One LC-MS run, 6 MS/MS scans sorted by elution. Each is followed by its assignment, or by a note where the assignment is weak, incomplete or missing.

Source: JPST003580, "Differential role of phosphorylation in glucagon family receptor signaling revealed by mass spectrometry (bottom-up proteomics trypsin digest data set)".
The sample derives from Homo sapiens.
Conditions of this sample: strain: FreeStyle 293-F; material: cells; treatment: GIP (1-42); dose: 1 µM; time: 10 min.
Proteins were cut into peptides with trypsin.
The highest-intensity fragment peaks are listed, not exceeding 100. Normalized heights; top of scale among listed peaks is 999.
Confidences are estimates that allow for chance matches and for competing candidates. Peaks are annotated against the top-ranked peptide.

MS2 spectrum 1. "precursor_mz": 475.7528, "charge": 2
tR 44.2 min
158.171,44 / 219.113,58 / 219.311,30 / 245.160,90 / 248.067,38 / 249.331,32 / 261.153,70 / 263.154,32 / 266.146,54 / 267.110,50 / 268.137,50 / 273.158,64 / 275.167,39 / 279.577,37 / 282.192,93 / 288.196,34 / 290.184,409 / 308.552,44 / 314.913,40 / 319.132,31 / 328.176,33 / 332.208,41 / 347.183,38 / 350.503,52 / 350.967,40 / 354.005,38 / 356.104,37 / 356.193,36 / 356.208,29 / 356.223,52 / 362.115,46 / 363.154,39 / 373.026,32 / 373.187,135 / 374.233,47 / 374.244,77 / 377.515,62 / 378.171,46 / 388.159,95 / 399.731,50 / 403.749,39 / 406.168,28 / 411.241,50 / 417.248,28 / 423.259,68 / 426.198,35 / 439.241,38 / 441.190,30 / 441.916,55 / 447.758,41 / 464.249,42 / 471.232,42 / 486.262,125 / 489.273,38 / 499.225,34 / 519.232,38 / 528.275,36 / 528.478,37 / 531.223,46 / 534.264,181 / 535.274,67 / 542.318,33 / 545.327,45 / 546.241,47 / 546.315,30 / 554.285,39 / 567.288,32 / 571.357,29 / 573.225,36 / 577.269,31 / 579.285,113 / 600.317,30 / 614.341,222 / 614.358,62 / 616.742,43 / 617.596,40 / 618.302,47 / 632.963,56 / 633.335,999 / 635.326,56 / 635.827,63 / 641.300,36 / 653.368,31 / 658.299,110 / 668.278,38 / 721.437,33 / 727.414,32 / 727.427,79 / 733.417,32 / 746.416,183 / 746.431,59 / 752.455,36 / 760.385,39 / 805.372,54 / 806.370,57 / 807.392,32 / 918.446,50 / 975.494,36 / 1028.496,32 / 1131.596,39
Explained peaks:
y2: 261.153
y3: 374.244
y4: 534.264
y5: 633.335
y6: 746.416
b3: 417.248
b4: 577.269
a2: 290.184
int IVC(cam): 373.187
int C(cam)LN: 388.159
Putative peptide: (cam)-FIVC(cam)LNK
Reliability: high
Neutral mass: 949.491 Da

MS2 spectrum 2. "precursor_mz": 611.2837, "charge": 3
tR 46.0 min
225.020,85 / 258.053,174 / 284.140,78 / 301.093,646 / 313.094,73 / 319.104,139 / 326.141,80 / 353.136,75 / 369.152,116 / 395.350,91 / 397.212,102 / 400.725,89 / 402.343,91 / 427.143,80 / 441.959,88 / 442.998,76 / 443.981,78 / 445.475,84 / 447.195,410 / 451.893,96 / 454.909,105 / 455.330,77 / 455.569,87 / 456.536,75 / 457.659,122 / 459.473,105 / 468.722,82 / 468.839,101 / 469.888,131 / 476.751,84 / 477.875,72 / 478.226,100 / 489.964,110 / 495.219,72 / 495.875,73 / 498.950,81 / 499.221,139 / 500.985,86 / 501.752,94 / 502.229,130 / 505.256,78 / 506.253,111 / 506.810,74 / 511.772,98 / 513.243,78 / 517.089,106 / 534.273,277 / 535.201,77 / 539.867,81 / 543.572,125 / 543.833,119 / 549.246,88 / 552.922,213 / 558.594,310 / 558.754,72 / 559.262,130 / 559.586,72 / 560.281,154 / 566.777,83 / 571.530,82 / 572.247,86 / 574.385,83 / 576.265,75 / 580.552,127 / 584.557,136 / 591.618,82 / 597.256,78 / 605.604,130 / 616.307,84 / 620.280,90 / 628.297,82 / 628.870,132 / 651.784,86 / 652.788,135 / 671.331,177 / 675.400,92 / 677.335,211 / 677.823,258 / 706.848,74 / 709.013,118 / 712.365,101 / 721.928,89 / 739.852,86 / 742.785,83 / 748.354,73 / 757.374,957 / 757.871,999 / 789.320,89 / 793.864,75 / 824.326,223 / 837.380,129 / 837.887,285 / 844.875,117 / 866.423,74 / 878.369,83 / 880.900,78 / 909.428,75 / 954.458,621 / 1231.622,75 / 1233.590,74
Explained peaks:
y4: 397.212
y5: 534.273
y6: 671.331
y8: 954.458
y12(2+): 757.374
y13(2+): 837.380
y13(3+): 558.594
y14(2+): 880.900
b3: 319.104
b7: 878.369
b3-18: 301.093
precursor-17(3+): 605.604
int PWY: 447.195
int PWYL: 560.281
y12(2+) 13C: 757.871
Putative peptide: ASC(cam)PWYLPWHHHVAA
Reliability: very high
Neutral mass: 1830.829 Da
Termini: one end was not made by the enzyme

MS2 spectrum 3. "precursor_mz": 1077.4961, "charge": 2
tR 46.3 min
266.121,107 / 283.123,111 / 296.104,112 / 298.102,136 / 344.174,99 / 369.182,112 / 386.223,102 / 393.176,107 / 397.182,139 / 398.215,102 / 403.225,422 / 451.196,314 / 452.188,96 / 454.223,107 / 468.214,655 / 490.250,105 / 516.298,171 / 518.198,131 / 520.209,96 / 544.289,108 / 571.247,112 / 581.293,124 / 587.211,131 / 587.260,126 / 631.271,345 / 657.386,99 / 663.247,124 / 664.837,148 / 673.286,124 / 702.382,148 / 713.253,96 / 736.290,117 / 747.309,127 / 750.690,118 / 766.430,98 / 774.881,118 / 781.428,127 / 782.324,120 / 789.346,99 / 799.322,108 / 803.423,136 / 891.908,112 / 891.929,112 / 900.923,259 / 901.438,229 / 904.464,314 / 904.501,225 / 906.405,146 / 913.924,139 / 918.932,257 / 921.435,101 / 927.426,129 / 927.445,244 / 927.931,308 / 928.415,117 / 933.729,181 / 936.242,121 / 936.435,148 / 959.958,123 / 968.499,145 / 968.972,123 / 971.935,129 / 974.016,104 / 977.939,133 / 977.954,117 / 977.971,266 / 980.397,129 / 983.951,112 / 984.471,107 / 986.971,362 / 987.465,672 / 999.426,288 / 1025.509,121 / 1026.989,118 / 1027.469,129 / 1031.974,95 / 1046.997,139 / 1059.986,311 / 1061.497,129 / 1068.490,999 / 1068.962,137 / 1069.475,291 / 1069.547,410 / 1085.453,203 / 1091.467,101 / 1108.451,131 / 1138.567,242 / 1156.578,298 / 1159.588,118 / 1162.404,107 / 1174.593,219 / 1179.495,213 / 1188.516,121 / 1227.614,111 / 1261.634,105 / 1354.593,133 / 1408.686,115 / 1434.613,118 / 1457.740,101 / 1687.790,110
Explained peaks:
y4: 403.225
y5: 516.298
y7: 702.382
y8: 803.423
y9: 904.464
y12: 1174.593
y13: 1261.634
y14: 1408.686
y19(2+): 971.935
b4: 397.182
b5: 468.214
b6: 631.271
b9: 980.397
b10: 1108.451
b11: 1179.495
y12-18: 1156.578
y18-17(2+): 906.405
b5-17: 451.196
b14-18: 1434.613
a4: 369.182
precursor-18(2+): 1068.490
Putative peptide: (cam)-GPNAAYDFSQAATTGELAANK
Reliability: moderate
Neutral mass: 2152.978 Da

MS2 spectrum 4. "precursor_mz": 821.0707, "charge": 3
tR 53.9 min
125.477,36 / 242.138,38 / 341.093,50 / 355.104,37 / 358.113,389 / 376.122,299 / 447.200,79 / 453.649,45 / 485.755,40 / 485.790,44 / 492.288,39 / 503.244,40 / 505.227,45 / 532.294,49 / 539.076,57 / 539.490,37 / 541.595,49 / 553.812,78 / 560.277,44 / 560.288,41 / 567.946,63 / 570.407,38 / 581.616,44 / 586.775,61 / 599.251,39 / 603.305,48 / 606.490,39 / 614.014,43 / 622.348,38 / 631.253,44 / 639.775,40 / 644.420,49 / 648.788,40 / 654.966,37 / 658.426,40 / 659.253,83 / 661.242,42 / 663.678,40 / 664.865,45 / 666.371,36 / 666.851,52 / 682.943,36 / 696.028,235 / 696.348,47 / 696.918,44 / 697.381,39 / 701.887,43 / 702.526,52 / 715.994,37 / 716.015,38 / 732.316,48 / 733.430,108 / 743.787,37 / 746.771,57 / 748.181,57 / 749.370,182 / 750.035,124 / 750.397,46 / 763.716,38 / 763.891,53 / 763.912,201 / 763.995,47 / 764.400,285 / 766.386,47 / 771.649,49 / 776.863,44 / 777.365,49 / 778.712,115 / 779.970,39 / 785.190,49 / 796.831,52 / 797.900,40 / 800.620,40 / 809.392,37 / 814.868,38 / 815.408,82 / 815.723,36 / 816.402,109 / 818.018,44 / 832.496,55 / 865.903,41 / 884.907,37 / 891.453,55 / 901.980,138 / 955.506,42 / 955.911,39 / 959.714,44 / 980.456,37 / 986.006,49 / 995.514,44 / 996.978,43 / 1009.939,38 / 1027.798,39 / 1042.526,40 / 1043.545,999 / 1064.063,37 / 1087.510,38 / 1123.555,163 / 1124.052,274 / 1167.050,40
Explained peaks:
y7: 733.430
y8: 832.496
y10(2+): 553.812
y11(2+): 622.348
y13(2+): 763.912
y15(2+): 901.980
y17(2+): 1043.545
y17(3+): 696.028
y18(2+): 1123.555
b3: 376.122
b5: 659.253
b18(2+): 1087.510
b3-18: 358.113
precursor-17(3+): 815.408
int PWY: 447.200
int PWYL: 560.288
y18(2+) 13C: 1124.052
Putative peptide: (cam)-ASC(cam)PWYLPWHHHVAAGFVLR
Reliability: low
Neutral mass: 2460.190 Da

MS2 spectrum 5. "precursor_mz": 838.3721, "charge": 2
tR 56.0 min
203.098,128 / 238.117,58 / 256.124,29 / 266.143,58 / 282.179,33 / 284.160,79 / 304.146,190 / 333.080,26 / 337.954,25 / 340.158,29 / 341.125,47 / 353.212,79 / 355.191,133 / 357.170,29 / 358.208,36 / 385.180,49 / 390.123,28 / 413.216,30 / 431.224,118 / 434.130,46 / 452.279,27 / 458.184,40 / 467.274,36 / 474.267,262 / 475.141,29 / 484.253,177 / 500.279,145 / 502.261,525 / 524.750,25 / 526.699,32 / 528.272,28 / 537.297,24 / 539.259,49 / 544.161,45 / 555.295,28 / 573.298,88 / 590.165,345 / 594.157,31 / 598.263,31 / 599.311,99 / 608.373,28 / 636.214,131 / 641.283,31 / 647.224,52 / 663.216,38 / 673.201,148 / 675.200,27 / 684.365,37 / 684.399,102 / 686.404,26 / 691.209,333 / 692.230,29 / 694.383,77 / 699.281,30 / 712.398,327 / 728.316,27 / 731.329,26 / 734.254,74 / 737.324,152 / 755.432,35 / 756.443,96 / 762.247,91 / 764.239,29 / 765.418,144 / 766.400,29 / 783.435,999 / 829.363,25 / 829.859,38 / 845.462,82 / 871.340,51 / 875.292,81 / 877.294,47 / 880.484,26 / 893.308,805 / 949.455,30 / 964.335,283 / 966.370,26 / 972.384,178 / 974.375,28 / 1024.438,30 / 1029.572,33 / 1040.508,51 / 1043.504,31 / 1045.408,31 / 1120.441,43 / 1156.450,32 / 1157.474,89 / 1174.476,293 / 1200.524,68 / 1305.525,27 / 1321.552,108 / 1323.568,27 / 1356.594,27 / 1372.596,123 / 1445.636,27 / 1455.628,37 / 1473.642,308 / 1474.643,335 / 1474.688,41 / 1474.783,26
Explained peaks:
y2: 203.098
y3: 304.146
y6: 636.214
y8: 893.308
y9: 964.335
y11: 1174.476
y12: 1321.552
b3: 256.124
b4: 355.191
b5: 502.261
b6: 599.311
b7: 712.398
b8: 783.435
b9: 880.484
b10: 1040.508
b11: 1200.524
b13: 1372.596
b14: 1473.642
y5-18: 458.184
y8-18: 875.292
y11-18: 1156.450
b3-18: 238.117
b5-18: 484.253
b7-18: 694.383
b8-18: 765.418
b14-18: 1455.628
a5: 474.267
a7: 684.399
a8: 755.432
a14: 1445.636
precursor-18(2+): 829.363
precursor-17(2+): 829.859
int PLA: 282.179
int PSV: 284.160
int FPL: 358.208
int PSVF: 431.224
int C(cam)GDT: 434.130
int PC(cam)C(cam)G: 475.141
int PLAPC(cam): 539.259
int PC(cam)C(cam)GD: 590.165
int PC(cam)C(cam)GDT: 691.209
b14 13C: 1474.643
Putative peptide: APSVFPLAPC(cam)C(cam)GDTPS
Reliability: very high
Neutral mass: 1674.730 Da
Termini: one end was not made by the enzyme

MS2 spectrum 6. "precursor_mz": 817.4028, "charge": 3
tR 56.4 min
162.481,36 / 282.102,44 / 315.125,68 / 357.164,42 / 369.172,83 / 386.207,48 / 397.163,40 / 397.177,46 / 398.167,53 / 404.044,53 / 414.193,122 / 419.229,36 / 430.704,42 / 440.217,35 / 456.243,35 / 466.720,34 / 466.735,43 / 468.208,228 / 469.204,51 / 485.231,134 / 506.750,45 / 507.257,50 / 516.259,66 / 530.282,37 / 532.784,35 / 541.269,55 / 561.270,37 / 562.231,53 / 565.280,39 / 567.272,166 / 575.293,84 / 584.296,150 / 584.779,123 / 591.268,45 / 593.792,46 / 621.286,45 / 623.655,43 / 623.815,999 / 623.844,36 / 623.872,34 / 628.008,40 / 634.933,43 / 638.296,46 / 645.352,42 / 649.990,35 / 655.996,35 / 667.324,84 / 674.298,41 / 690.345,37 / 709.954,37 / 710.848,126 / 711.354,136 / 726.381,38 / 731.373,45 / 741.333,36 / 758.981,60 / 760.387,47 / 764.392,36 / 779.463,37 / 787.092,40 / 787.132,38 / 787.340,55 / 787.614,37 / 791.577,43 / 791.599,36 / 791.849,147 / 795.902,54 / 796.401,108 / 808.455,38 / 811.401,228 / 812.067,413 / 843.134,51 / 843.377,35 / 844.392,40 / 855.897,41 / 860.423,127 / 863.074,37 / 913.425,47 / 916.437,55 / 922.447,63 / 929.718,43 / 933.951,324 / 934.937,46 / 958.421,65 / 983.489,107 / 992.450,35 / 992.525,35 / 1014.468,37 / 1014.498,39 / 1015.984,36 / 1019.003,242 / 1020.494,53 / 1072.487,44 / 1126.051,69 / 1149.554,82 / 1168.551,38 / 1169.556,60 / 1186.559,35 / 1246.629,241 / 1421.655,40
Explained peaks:
y10: 1149.554
y10(2+): 575.293
y11: 1246.629
y11(2+): 623.815
y12(2+): 667.324
y13(2+): 710.848
y14(2+): 760.387
y15(2+): 795.902
y17(2+): 933.951
y18(2+): 983.489
y19(2+): 1019.003
y21(2+): 1126.051
b3: 315.125
b4: 414.193
b5: 485.231
b6: 584.296
b7: 731.373
b8: 860.423
b4-17: 397.177
b5-17: 468.208
b6-17: 567.272
b8-17: 843.377
b9-18: 913.425
b12-18: 1186.559
precursor-18(3+): 811.401
int SSPP: 369.172
y13(2+) 13C: 711.354
Putative peptide: QADVAVFEAVSSPPPADLC(cam)HALR
Reliability: very high
Neutral mass: 2449.187 Da
Termini: one end was not made by the enzyme